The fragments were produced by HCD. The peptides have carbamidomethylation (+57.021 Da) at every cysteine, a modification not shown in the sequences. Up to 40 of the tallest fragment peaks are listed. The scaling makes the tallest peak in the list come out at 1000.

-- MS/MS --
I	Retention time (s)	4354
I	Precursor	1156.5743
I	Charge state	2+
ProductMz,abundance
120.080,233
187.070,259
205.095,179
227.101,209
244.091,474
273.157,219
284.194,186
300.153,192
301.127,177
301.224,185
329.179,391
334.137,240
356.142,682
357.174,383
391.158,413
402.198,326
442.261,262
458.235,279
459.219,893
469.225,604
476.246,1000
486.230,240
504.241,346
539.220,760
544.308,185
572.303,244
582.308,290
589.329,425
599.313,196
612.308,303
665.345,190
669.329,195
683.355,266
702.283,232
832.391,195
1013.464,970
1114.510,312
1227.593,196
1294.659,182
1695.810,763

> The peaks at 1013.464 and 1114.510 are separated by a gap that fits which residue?
The gap is 101.046, which matches threonine (T), residue mass 101.048.

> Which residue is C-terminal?
Tyrosine, written Y.

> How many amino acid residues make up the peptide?
20 amino acid residues.

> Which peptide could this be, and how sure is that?
#1 FGEGLLPEEILTPTLYHGYY	0.99

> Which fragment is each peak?
ion	m/z
imm. F	120.08
b2+	205.10
internal GEG	244.09
internal GLL	284.19
internal EGL	300.15
b3+	334.14
internal PEE	356.14
internal GEGL	357.17
b4+	391.16
internal LPEE	469.23
a5+	476.25
b5-H2O+	486.23
b5+	504.24
y4+	539.22
internal PEEIL	582.31
b6-H2O+	599.31
internal PTLYH	612.31
internal PTLYHG	669.33
internal PEEILT	683.36
y5+	702.28
y8+	1013.46
y9+	1114.51
y10+	1227.59
y14+	1695.81

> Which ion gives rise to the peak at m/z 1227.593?
m/z 1227.593: y10+, the last 10 residues (LTPTLYHGYY), charge 1+.

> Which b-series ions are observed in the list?
b2, b3, b4 and b5.

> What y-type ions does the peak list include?
y4, y5, y8, y9, y10 and y14.

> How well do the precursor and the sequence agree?
Against the calculated m/z of 1156.5779, the error is -3.1 ppm.